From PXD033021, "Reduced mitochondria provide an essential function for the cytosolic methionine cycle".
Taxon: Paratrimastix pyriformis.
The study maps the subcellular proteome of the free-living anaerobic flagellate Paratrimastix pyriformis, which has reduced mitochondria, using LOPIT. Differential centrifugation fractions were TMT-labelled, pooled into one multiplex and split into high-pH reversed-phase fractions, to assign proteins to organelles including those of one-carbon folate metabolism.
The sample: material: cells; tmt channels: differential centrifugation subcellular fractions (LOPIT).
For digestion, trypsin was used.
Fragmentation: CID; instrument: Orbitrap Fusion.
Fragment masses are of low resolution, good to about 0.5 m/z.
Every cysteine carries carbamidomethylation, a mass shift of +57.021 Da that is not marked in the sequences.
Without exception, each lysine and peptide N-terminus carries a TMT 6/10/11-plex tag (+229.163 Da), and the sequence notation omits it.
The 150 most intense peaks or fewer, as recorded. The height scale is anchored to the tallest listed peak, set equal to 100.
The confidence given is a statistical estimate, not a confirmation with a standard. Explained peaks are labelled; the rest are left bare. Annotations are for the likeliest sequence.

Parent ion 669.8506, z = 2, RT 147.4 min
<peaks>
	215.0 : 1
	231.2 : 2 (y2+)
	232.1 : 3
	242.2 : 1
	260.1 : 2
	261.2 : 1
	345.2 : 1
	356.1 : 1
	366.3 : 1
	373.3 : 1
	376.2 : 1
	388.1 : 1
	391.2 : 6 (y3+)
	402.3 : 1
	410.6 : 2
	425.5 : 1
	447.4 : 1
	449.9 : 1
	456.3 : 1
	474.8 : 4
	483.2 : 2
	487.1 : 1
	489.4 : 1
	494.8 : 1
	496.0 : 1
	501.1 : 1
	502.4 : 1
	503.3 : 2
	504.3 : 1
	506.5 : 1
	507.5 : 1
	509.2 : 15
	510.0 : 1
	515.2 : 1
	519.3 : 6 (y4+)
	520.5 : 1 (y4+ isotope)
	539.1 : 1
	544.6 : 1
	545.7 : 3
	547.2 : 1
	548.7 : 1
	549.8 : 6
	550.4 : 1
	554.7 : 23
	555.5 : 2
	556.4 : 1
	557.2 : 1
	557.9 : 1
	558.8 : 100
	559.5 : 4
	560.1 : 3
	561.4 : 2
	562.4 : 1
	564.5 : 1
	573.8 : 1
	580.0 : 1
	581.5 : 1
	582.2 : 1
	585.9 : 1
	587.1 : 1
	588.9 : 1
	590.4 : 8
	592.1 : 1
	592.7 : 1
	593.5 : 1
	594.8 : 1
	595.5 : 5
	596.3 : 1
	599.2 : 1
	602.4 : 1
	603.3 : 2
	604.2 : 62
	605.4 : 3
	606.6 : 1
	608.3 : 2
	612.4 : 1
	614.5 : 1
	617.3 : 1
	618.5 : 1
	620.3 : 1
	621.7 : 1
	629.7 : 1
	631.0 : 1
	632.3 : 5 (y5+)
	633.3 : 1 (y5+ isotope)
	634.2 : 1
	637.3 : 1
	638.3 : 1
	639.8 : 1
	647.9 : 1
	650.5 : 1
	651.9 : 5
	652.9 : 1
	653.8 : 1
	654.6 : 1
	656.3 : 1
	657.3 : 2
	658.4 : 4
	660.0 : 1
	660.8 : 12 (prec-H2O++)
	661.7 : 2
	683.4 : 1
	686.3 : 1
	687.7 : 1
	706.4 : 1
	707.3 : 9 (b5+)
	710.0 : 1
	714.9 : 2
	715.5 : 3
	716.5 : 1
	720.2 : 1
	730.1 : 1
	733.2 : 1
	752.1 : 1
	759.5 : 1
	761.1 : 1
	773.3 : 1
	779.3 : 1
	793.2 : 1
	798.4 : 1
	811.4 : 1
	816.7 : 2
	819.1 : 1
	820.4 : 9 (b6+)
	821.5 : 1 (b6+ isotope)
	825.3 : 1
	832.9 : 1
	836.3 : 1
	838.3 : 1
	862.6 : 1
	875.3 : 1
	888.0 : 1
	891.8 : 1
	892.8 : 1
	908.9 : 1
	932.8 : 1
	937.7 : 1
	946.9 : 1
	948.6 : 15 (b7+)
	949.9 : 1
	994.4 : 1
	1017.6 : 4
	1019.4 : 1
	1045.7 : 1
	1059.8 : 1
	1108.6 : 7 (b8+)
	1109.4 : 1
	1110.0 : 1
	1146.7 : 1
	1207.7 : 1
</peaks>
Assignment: DGTGFLQCVL
P(correct): 0.99
Also possible: none
Modifications: only the fixed ones; Elemental formula: C56[13C]4H96N13[15N]O18S; Monoisotopic mass: 1337.6852 Da; Backbone bonds with an ion: 4 of 9; Measured neutral mass: 1337.687 Da; Residues the ladder does not order: D1-F5, V9-L10